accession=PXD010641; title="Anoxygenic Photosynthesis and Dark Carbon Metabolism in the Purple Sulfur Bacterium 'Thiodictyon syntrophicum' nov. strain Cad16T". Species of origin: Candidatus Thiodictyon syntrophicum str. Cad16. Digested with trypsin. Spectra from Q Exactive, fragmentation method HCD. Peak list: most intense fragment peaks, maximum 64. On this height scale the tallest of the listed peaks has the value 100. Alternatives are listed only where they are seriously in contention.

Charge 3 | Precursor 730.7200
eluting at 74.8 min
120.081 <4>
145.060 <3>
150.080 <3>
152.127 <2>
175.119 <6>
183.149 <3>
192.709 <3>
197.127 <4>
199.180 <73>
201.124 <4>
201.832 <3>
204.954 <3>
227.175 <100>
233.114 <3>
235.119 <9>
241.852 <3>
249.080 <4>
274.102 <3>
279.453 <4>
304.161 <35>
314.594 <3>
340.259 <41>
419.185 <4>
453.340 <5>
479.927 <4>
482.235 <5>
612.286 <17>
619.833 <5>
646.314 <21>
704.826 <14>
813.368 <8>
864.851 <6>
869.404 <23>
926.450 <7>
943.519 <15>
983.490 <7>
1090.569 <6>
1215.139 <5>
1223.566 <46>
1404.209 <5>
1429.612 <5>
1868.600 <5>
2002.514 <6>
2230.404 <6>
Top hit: LLLILTDGQPHDIDVQDER - confident
Modifications: none; Molecular formula: C95H156N26O33; Precursor mass error: +2.4 ppm; Intensity explained: 74%; Organism: Candidatus Thiodictyon; Observed mass: 2189.138 Da; Stretches of unproven order: L5-D7, G8-Q9, P10-D14, V15-Q16
Fragment annotation: y1 175.119, a2 199.180, b2 227.175, PH internal 235.119, TDG internal 274.102, y2 304.161, b3 340.259, y3 419.185, b4 453.340, y10 2+ 612.286, y5 646.314, y12 2+ 704.826, y15 2+ 869.404, y10 1223.566